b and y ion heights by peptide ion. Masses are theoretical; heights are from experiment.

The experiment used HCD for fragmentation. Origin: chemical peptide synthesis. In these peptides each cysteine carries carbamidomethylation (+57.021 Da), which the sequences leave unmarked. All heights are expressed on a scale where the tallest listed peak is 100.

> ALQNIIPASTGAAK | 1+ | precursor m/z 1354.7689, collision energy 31
185.128; I=1.2 b2
313.187; I=3.6 b3
346.208; I=3.5 y4
427.230; I=16.4 b4
447.256; I=4.9 y5
534.288; I=9.1 y6
540.314; I=30.6 b5
605.325; I=1.2 y7
653.398; I=9.0 b6
702.378; I=100.0 y8
815.462; I=14.1 y9
928.546; I=3.1 y10
1042.589; I=2.6 y11

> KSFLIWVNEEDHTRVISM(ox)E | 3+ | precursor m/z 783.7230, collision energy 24
148.060; I=47.6 y1
216.134; I=19.3 b2
295.096; I=28.9 y2
382.128; I=53.5 y3
476.287; I=22.2 b4
494.748; I=32.1 y8^2
589.371; I=39.3 b5
738.325; I=23.2 y12^2
749.870; I=13.8 b12^2
750.381; I=25.7 y6
787.859; I=27.2 y13^2
851.429; I=26.4 y7
878.444; I=20.5 b14^2
880.899; I=100.0 y14^2
927.979; I=23.6 b15^2
937.441; I=72.8 y15^2
984.521; I=46.5 b16^2
988.488; I=13.6 y8
993.983; I=33.8 y16^2
1067.517; I=56.6 y17^2
1111.033; I=85.0 y18^2

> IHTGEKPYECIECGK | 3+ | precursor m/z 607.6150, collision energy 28
147.113; I=3.1 y1
204.134; I=1.6 y2
251.150; I=30.3 b2
352.198; I=3.0 b3
364.165; I=4.4 y3
493.208; I=1.4 y4
578.244; I=3.2 y9^2
606.292; I=2.2 y5
608.277; I=100.0 b10^2
642.292; I=3.1 y10^2
729.340; I=3.0 b12^2
735.324; I=13.0 y12^2
766.322; I=5.7 y6
785.847; I=60.8 y13^2
854.377; I=2.8 y14^2
895.365; I=2.2 y7
1155.481; I=9.2 y9

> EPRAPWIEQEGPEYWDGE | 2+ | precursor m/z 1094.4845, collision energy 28
148.060; I=15.2 y1
205.082; I=12.2 y2
227.103; I=40.3 b2
320.109; I=25.8 y3
383.204; I=31.5 b3
454.241; I=40.8 b4
506.188; I=100.0 y4
551.294; I=3.9 b5
554.283; I=3.9 b9^2
647.315; I=7.9 b11^2
669.251; I=45.2 y5
695.841; I=10.0 b12^2
737.373; I=39.0 b6
760.362; I=25.4 b13^2
841.894; I=22.8 b14^2
850.457; I=99.3 b7
895.347; I=43.9 y7
934.934; I=25.9 b15^2
952.368; I=60.3 y8
979.500; I=68.1 b8
992.447; I=7.9 b16^2
1020.958; I=17.3 b17^2
1029.963; I=13.2 y17^2
1081.411; I=19.4 y9
1107.558; I=71.6 b9
1209.469; I=11.5 y10
1236.601; I=87.6 b10
1293.622; I=57.6 b11
1338.512; I=12.0 y11
1390.675; I=10.4 b12
1451.596; I=3.8 y12
1519.718; I=54.3 b13
1682.781; I=43.0 b14
1734.728; I=5.2 y14
1868.860; I=5.8 b15

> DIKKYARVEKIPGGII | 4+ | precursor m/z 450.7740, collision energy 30
132.102; I=87.2 y1
229.118; I=9.2 b2
245.186; I=3.6 y2
357.213; I=4.4 b3
438.259; I=3.5 b7^2
448.938; I=3.0 b11^3
456.282; I=2.4 y5
481.289; I=12.2 b12^3
485.308; I=5.2 b4
500.296; I=1.7 b13^3
519.303; I=100.0 b14^3
524.659; I=3.5 y14^3
552.314; I=5.8 b9^2
556.998; I=67.5 b15^3
616.362; I=14.7 b10^2
648.372; I=3.3 b5
672.904; I=21.3 b11^2
721.430; I=4.6 b12^2
749.941; I=2.5 b13^2
778.451; I=38.2 b14^2
1103.621; I=2.0 b9

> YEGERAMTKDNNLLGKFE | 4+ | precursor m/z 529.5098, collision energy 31
148.060; I=21.8 y1
293.113; I=26.0 b2
295.129; I=26.1 y2
297.168; I=2.4 y5^2
350.135; I=0.6 b3
423.224; I=6.2 y3
432.528; I=2.0 b11^3
470.542; I=2.6 b12^3
480.245; I=37.4 y4
508.237; I=1.9 b13^3
546.287; I=1.0 y14^3
589.302; I=1.8 y15^3
589.314; I=1.8 y10^2
591.266; I=2.1 b10^2
593.329; I=45.2 y5
608.309; I=100.0 y16^3
648.288; I=6.7 b11^2
651.323; I=60.0 y17^3
705.309; I=12.6 b12^2
706.315; I=3.2 b6
761.851; I=2.3 b13^2
820.456; I=2.1 y7
837.356; I=1.4 b7
934.499; I=1.3 y8
938.404; I=1.5 b8

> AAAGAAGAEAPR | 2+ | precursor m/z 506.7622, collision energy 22
143.081; I=22.7 b2
175.119; I=0.8 y1
214.119; I=19.9 b3
271.140; I=31.5 b4
272.172; I=13.3 y2
300.659; I=0.2 y6^2
336.177; I=2.9 y7^2
342.177; I=55.7 b5
343.209; I=13.0 y3
371.696; I=3.5 y8^2
400.206; I=7.7 y9^2
413.214; I=48.8 b6
435.725; I=66.1 y10^2
470.236; I=8.8 b7
471.244; I=11.3 y11^2
472.251; I=19.7 y4
541.273; I=7.7 b8
543.289; I=16.7 y5
600.310; I=100.0 y6
670.315; I=6.4 b9
671.347; I=77.0 y7
741.353; I=5.2 b10
742.384; I=16.2 y8
799.406; I=32.2 y9
838.405; I=0.3 b11
870.443; I=15.8 y10
941.480; I=0.4 y11

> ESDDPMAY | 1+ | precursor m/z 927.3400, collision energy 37
182.081; I=82.2 y1
217.082; I=46.2 b2
253.118; I=100.0 y2
332.109; I=43.0 b3
384.159; I=48.1 y3
447.136; I=72.1 b4
481.212; I=79.9 y4
544.189; I=86.9 b5

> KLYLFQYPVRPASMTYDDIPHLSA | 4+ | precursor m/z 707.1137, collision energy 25
177.087; I=6.7 y2
397.234; I=6.9 b6^2
434.214; I=3.4 y8^2
515.746; I=25.7 y9^2
518.334; I=4.9 b4
524.283; I=93.5 y5
599.324; I=19.2 b15^3
637.367; I=16.9 y6
654.877; I=7.1 b10^2
738.922; I=6.8 b12^2
752.394; I=32.2 y7
782.438; I=35.4 b13^2
793.461; I=17.3 b6
847.958; I=71.0 b14^2
867.421; I=48.6 y8
898.482; I=100.0 b15^2
935.462; I=9.7 y17^2
956.524; I=6.4 b7
980.013; I=9.2 b16^2
1030.484; I=22.6 y9
1095.040; I=29.0 b18^2
1131.532; I=6.1 y10